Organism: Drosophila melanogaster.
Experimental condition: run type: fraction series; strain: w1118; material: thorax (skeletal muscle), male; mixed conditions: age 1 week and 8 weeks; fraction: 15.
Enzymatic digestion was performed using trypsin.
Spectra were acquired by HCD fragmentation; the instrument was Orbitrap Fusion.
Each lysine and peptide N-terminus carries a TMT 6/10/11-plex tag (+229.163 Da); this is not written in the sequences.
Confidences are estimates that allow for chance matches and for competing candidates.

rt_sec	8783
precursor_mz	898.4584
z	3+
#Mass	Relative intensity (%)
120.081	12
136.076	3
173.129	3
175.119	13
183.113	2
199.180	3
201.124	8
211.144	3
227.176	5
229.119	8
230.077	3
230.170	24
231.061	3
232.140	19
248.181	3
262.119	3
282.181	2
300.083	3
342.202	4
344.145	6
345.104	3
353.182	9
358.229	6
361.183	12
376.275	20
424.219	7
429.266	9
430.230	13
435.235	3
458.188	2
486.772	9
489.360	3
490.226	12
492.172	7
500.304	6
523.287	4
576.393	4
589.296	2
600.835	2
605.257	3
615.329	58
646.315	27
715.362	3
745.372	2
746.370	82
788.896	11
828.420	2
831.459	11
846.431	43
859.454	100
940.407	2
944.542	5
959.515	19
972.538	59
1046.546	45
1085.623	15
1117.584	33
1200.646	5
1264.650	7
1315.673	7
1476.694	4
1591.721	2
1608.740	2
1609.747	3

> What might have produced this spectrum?
QAADMILLDDNFASIVTGVEEGR (confident)

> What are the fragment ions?
imm. F = 120.081, internal SI-CO = 173.129, y1 = 175.119, internal SI-H2O = 183.113, internal IL-CO = 199.180, internal SI = 201.124, internal IL = 227.176, internal LD = 229.119, internal DN = 230.077, intact tag = 230.170, internal DD = 231.061, y2 = 232.140, internal NF = 262.119, internal LLD = 342.202, internal LDD = 344.145, internal DDN = 345.104, b1 = 358.229, y3 = 361.183, b2 = 429.266, internal LDDN = 458.188, y4 = 490.226, internal DDNF = 492.172, b3 = 500.304, y5 = 589.296, b4 = 615.329, y6 = 646.315, b5 = 746.370, y8-H2O = 828.420, a6 = 831.459, y8 = 846.431, b6 = 859.454, a7 = 944.542, y9 = 959.515, b7 = 972.538, y10 = 1046.546, b8 = 1085.623, y11 = 1117.584, b9 = 1200.646, y12 = 1264.650, b10 = 1315.673, y14-NH3 = 1476.694, y15-NH3 = 1591.721, y15 = 1608.740, y15 iso1 = 1609.747

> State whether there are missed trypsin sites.
No missed cleavages.